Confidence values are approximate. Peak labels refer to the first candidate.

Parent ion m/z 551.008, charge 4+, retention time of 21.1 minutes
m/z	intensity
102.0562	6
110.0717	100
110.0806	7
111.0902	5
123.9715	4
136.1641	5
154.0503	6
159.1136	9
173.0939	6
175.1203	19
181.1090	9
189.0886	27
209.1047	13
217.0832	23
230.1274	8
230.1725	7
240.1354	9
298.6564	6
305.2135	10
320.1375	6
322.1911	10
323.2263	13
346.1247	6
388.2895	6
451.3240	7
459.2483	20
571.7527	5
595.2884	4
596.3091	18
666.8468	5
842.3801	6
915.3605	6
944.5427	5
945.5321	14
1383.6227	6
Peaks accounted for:
175.1203,y1 +R
322.1911,y2 +F
459.2483,y3 +H
230.1274,y3^2
596.3091,y4 +H
298.6564,y4^2
842.3801,y6 +MD
181.1090,int(AH-CO)
209.1047,int(AH)
102.0562,imm. E
110.0717,imm. H
Likeliest peptide: [TMTpro]-SEEAHAEDSVMDHHFR [0.90]
Molecular formula: C86[13C]7H138N26[15N]2O32S
Theoretical neutral mass: 2199.9928 Da
Cleavages seen: 5 of 15
Organism: Mus musculus
Residues whose order the peaks leave open: S1-V10, M11-D12

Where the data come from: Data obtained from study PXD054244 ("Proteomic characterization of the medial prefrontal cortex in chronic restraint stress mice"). The sample material stems from Mus musculus. Sample details: material: medial prefrontal cortex. The proteins had been digested by trypsin. MS/MS acquired on Orbitrap Fusion Lumos.